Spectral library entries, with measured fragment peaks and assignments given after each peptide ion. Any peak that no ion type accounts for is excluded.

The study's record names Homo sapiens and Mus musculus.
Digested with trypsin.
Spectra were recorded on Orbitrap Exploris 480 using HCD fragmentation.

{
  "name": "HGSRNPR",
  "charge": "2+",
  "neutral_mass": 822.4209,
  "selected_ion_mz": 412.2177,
  "MZ": [403.705, 669.342, 403.212, 195.088, 175.119, 272.172, 343.689, 612.322, 552.263, 167.092, 686.370, 649.316, 386.215, 535.240, 276.636, 255.144],
  "intensity": [100, 47, 18, 17, 14, 12, 11, 10, 8, 7, 7, 6, 6, 6, 6, 5],
  "label": ["p-17^2", "y6-17", "p-18^2", "b2", "y1", "y2", "y6^2", "y5-17", "b5", "a2", "y6", "b6", "y3", "b5-17", "b5^2", "y2-17"]
}
Chance of being right: 98%

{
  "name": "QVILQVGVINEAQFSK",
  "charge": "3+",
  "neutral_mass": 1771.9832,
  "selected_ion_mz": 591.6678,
  "MZ": [823.402, 129.103, 228.134, 120.081, 341.219, 709.355, 582.363, 936.481, 381.213, 580.312, 147.114, 200.140, 234.147, 720.437, 738.461],
  "intensity": [100, 64, 37, 35, 33, 32, 29, 29, 24, 23, 23, 22, 21, 20, 18],
  "label": ["y7", "y1-18", "b2", "imm(F)", "b3", "y6", "b5", "y8", "y3", "y5", "y1", "a2", "y2", "b7-18", "b7"]
}
Chance of being right: 99%